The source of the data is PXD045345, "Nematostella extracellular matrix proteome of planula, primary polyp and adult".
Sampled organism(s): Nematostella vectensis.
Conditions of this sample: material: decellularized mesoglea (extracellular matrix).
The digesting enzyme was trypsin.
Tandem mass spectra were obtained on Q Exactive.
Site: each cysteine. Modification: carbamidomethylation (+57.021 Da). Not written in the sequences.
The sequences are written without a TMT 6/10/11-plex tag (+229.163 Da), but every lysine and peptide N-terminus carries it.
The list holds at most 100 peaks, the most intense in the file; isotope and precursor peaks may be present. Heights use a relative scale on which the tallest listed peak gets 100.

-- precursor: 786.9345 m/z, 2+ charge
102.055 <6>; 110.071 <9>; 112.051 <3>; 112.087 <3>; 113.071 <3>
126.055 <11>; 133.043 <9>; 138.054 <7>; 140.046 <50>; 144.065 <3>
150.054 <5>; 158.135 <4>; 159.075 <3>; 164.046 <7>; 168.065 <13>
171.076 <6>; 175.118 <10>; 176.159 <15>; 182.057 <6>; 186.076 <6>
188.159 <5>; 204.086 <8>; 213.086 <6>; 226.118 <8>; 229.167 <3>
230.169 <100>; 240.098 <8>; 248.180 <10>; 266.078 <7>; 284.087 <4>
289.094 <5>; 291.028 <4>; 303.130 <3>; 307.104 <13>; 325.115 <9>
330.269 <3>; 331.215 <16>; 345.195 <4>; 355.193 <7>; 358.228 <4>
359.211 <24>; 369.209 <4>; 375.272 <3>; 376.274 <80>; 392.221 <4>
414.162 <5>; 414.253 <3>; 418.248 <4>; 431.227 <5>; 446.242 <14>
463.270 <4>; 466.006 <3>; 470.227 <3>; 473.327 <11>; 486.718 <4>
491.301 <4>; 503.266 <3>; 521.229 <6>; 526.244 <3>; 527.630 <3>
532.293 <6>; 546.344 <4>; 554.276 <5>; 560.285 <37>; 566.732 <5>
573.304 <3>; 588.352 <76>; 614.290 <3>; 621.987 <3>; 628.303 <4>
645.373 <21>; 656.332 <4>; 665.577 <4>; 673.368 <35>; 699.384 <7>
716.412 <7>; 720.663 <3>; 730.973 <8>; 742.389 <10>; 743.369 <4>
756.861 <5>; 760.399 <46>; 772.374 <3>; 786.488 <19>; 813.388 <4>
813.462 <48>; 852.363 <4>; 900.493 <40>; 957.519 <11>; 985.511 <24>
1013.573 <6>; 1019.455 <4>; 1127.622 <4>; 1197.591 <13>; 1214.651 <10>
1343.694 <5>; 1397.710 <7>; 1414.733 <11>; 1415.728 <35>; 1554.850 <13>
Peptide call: ESNISPQPDK [confident, 99%]
Elemental formula: C62[13C]8H115N15[15N]2O23; Calculated mass: 1571.8561 Da; Explained intensity: 57%; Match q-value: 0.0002; Species: Nematostella vectensis; Observed mass: 1571.854 Da
Fragment assignments:
mz,ion
376.274,y1
491.301,y2
588.352,y3
716.412,y4
813.462,y5
900.493,y6
1013.573,y7
1127.622,y8
1214.651,y9
359.211,b1
446.242,b2
560.285,b3
673.368,b4
760.399,b5
985.511,b7
1197.591,b9
699.384,y4-17
742.389,b5-18
743.369,b5-17
331.215,a1
418.248,a2
532.293,a3
645.373,a4
957.519,a7
213.086,internal-PD
226.118,internal-PQ
102.055,immonium E
230.169,cleaved tag